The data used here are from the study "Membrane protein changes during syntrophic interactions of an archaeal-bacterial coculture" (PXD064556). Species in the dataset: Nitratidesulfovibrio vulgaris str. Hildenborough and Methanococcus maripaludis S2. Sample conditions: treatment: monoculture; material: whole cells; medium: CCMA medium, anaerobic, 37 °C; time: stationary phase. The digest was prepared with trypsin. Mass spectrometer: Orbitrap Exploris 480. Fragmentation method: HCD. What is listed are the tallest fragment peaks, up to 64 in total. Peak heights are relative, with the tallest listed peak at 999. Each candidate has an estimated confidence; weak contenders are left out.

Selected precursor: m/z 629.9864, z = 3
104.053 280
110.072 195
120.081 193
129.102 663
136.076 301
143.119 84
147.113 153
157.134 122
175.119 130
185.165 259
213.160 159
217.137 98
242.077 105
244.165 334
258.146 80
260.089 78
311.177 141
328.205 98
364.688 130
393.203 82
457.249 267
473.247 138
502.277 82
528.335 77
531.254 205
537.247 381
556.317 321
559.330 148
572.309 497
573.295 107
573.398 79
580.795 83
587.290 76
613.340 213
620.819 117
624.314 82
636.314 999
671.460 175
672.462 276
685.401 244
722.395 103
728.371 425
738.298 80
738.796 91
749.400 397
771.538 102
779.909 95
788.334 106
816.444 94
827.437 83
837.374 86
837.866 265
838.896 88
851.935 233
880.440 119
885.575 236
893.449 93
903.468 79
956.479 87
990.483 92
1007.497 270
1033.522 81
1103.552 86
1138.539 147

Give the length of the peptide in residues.
16 residues in total.

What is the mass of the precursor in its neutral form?
It comes to 1886.937 Da, via (m/z − 1.00728) × 3.

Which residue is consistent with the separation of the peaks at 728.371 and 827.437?
The difference is 99.066, which corresponds to valine (V), residue mass 99.068.

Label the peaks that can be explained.
y1 +R at 175.119, y5 at 502.277, y7 +PE at 728.371, y7²⁺ at 364.688, y8 +V at 827.437, y9 +E at 956.479, y10 +F at 1103.552, y11²⁺ +H at 620.819, y15²⁺ at 880.440, y15³⁺ at 587.290, b2 +KE at 258.146, b6²⁺ at 393.203, b8²⁺ +FE at 531.254, b9²⁺ +V at 580.795, prec-NH3³⁺ at 624.314, Imm-H at 110.072, Imm-F at 120.081, Imm-Y at 136.076

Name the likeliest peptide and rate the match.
{"KENYIHFEVPENVGGR": "99%"}